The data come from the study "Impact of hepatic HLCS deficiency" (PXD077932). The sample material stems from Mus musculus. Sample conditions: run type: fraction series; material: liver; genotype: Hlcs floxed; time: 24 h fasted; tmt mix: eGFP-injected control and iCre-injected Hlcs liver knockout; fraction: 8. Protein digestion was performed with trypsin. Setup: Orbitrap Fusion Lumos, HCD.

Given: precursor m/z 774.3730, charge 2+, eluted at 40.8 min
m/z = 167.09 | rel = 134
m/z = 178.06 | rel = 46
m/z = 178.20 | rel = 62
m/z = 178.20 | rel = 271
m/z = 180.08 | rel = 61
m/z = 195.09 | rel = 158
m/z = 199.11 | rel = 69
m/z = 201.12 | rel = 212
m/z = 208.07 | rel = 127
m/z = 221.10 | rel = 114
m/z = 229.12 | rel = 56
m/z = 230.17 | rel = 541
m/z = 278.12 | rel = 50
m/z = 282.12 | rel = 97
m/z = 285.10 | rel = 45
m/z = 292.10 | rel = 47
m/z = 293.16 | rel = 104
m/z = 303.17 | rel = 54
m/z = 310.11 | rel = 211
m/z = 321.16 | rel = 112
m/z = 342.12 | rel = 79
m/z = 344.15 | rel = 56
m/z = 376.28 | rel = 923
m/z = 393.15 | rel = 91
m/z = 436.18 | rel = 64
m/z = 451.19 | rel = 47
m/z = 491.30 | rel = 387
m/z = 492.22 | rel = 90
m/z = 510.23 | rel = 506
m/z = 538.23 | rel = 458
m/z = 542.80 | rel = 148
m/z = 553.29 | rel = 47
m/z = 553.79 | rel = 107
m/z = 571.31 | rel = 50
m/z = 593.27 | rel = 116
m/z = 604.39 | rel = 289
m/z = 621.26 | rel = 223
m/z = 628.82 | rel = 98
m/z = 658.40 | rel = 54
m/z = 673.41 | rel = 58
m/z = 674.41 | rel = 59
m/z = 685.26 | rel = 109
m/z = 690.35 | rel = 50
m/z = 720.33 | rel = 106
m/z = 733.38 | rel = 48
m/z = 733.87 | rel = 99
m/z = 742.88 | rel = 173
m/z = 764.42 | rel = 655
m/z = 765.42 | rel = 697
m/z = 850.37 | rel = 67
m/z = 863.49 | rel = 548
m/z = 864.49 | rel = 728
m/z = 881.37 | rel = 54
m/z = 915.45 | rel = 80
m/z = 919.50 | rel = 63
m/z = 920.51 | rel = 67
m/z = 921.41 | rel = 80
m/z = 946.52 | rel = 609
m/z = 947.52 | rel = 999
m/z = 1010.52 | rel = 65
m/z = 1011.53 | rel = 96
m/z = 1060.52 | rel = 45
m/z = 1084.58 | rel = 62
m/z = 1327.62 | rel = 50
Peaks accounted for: 376.28 y1 +K[TMT6plex], 491.30 y2 +D, 604.39 y3 +L, 764.42 y4 +C[Carbamidomethyl], 863.49 y5 +V, 1010.52 y6 +M[Oxidation], 229.12 b2 +DI, 344.15 b3 +D, 538.23 b5 +GH, 685.26 b6 +M[Oxidation], 946.52 y6-CH4SO, 621.26 b6-CH4SO, 720.33 b7-CH4SO, 201.12 a2, 510.23 a5, 310.11 int DGH, 342.12 int GHM[Oxidation], 230.17 intact tag
Peptide call: DIDGHM[Oxidation]VC[Carbamidomethyl]LDK[TMT6plex], probability 99%
Chemical formula: C61[13C]4H107N16[15N]O22S2; Calculated monoisotopic mass: 1546.7323 Da; Error: -0.5 ppm; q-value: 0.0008; Stretches of unproven order: D1-I2, G4-H5